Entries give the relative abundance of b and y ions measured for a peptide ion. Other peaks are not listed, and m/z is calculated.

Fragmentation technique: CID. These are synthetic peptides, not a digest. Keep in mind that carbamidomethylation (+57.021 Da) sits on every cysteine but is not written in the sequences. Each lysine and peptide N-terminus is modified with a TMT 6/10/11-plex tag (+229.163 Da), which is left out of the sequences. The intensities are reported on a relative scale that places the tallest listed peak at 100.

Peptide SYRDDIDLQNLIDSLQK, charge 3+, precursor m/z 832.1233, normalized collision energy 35
317.202  2 (b1)
318.687  2 (b3++)
376.276  46 (y1)
433.714  37 (b5++)
480.266  2 (b2)
490.256  6 (b6++)
504.334  51 (y2)
547.769  100 (b7++)
604.311  7 (b8++)
617.418  23 (y3)
636.367  4 (b3)
644.377  1 (y9++)
668.341  24 (b9++)
700.919  4 (y10++)
704.450  99 (y4)
725.362  70 (b10++)
751.394  10 (b4)
781.904  73 (b11++)
814.975  5 (y12++)
819.477  71 (y5)
838.446  11 (b12++)
866.421  11 (b5)
895.960  76 (b13++)
932.561  51 (y6)
939.476  36 (b14++)
979.505  6 (b6)
996.018  34 (b15++)
1045.646  13 (y7)
1060.047  29 (b16++)
1094.532  13 (b7)
1159.688  13 (y8)
1207.616  6 (b8)
1287.747  4 (y9)
1335.674  7 (b9)
1400.831  25 (y10)
1449.717  4 (b10)
1515.858  1 (y11)
1562.801  4 (b11)
1628.942  7 (y12)
1675.885  1 (b12)
1743.969  4 (y13)

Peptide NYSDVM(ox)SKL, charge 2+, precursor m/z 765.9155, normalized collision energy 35
344.213  12 (b1)
507.276  12 (b2)
700.368  25 (b8++)
709.335  100 (b4)
808.404  12 (b5)
822.496  38 (y5)

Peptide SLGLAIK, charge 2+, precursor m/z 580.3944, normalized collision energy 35
317.202  54 (b1)
376.276  100 (y1)
430.286  46 (b2)
487.308  57 (b3)
489.360  68 (y2)
560.397  85 (y3)
600.392  65 (b4)
671.429  82 (b5)
673.481  31 (y4)
730.502  94 (y5)
784.513  54 (b6)
843.586  51 (y6)

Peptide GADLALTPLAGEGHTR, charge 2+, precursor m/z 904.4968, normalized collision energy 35
287.192  4 (b1)
358.229  8 (b2)
413.226  1 (y3)
470.247  25 (y4)
473.256  100 (b3)
586.340  29 (b4)
599.290  1 (y5)
656.311  12 (y6)
657.377  56 (b5)
727.348  9 (y7)
766.917  3 (b14++)
770.461  44 (b6)
817.441  6 (b15++)
840.432  7 (y8)
871.509  47 (b7)
937.485  78 (y9)
968.561  1 (b8)
1038.533  43 (y10)
1081.646  6 (b9)
1151.617  32 (y11)
1152.683  21 (b10)
1209.704  2 (b11)
1222.654  29 (y12)
1335.738  73 (y13)
1338.747  14 (b12)
1395.768  3 (b13)
1450.765  7 (y14)
1521.802  4 (y15)
1532.827  2 (b14)
1633.875  4 (b15)

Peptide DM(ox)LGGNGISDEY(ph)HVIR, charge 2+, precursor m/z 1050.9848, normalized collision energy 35
345.197  21 (b1)
387.271  3 (y3)
492.233  6 (b2)
524.330  8 (y4)
605.317  6 (b3)
606.276  1 (y9++)
662.338  6 (b4)
719.360  4 (b5)
720.319  1 (y12++)
767.360  16 (y5)
805.372  2 (y14++)
833.402  9 (b6)
857.853  7 (b13++)
878.890  24 (y15++)
890.424  6 (b7)
896.403  56 (y6)
907.387  4 (b14++)
963.929  7 (b15++)
1003.508  33 (b8)
1011.430  100 (y7)
1090.540  5 (b9)
1098.462  29 (y8)
1205.567  43 (b10)
1211.546  6 (y9)
1268.567  17 (y10)
1334.610  10 (b11)
1382.610  5 (y11)
1439.631  10 (y12)
1496.653  17 (y13)
1577.639  4 (b12)
1609.737  6 (y14)
1714.698  2 (b13)
1756.772  13 (y15)
1813.767  3 (b14)
1926.851  6 (b15)

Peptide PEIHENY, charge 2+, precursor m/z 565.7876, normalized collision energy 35
182.081  5 (y1)
296.124  11 (y2)
338.158  3 (y5++)
353.708  23 (b4++)
402.680  9 (y6++)
418.229  49 (b5++)
425.167  6 (y3)
456.266  32 (b2)
475.251  100 (b6++)
569.350  8 (b3)
675.310  13 (y5)
706.409  42 (b4)
835.451  36 (b5)
949.494  1 (b6)

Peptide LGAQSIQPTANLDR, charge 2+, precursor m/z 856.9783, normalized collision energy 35
290.146  1 (y2)
343.254  17 (b1)
400.276  10 (b2)
403.230  1 (y3)
471.313  18 (b3)
517.273  4 (y4)
588.310  5 (y5)
599.371  30 (b4)
685.855  3 (y13++)
686.403  26 (b5)
689.358  4 (y6)
786.410  75 (y7)
799.488  35 (b6)
914.469  26 (y8)
927.546  100 (b7)
1024.599  1 (b8)
1027.553  13 (y9)
1114.585  33 (y10)
1125.646  8 (b9)
1196.684  9 (b10)
1242.644  17 (y11)
1310.727  6 (b11)
1313.681  11 (y12)
1370.702  51 (y13)
1423.811  4 (b12)
1538.838  57 (b13)